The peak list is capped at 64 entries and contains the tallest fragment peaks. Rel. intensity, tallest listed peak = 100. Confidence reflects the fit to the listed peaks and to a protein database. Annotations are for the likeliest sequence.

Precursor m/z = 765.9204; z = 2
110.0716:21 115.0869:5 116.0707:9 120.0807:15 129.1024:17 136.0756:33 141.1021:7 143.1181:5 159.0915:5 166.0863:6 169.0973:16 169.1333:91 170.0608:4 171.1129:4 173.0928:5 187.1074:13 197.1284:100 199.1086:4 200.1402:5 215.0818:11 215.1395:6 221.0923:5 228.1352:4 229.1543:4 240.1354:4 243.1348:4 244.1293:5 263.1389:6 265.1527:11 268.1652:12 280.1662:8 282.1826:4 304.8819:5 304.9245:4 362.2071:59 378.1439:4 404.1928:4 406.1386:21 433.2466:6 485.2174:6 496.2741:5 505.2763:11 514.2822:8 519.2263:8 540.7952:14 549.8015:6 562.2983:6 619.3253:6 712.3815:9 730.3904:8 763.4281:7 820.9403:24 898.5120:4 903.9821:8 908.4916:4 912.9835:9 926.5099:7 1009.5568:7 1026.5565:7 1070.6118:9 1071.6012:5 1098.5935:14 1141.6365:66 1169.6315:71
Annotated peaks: 120.0807 = F immonium, 136.0756 = Y immonium, 166.0863 = y1, 215.1395 = a2, 240.1354 = int(AAP), 243.1348 = b2, 244.1293 = int(TAA), 265.1527 = y2, 268.1652 = int(APV), 362.2071 = y3, 433.2466 = y4, 505.2763 = b9-18^2, 514.2822 = b9^2, 540.7952 = b10-18^2, 549.8015 = b10^2, 562.2983 = b4, 712.3815 = b6-18, 730.3904 = b6, 898.5120 = a8, 908.4916 = b8-18, 926.5099 = b8, 1098.5935 = b10, 1141.6365 = a11, 1169.6315 = b11
Peptide candidates:
- EIYRPAPVTAAPVF | 0.99
PTMs: none | Mass error: +1.3 ppm | Order taken from the database: E1-I2, Y3-R4, P5-A6, P7-V8

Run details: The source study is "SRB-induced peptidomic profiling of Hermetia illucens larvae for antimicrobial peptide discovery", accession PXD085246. The sample under study is from Hermetia illucens. Whole larvae collected 24 h after injection were ground in liquid nitrogen and lysed in 8 M urea with protease inhibitor, sonicated and centrifuged; peptides were collected by ultrafiltration and analysed by EASY-nLC 1200 nanoLC-MS/MS on a Q Exactive HF-X. Measurement was carried out with no protease digestion. Note that the data were acquired on Q Exactive HF-X with HCD fragmentation.